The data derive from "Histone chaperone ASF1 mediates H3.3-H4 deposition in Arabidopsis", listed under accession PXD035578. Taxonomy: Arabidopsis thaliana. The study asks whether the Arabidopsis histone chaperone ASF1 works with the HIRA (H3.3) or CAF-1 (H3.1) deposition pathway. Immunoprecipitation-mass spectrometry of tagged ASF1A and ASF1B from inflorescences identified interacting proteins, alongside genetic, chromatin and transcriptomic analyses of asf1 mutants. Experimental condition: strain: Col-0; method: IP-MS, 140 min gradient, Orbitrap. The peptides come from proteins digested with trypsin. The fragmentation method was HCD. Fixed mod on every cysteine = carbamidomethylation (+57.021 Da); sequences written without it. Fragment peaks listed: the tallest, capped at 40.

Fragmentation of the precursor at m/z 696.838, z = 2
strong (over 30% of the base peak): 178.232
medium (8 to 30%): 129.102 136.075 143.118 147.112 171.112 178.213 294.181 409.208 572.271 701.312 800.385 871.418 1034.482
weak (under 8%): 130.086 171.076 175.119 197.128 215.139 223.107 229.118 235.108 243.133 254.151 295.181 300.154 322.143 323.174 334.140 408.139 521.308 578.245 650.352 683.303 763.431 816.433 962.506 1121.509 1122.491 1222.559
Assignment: GLTSYAVEYDFK - 99%
Elemental formula: C65H93N13O21
Calculated mass: 1391.6609 Da
Explained intensity: 55%
Order not fixed by the main ion series: G1-L2
Fragment ions:
* 143.118 = a2
* 871.418 = y7
* 294.181 = y2
* 171.112 = b2
* 701.312 = y5
* 136.075 = imm Y
* 800.385 = y6
* 572.271 = y4
* 147.112 = y1
* 129.102 = y1-H2O
* 1034.482 = y8
* 409.208 = y3
* 215.139 = internal LT
* 1121.509 = y9
* 235.108 = internal YA
* 254.151 = b3-H2O
* 1222.559 = y10
* 300.154 = internal AVE
* 130.086 = y1-NH3
* 683.303 = y5-H2O
* 197.128 = internal LT-H2O
* 229.118 = internal VE
* 408.139 = internal EYD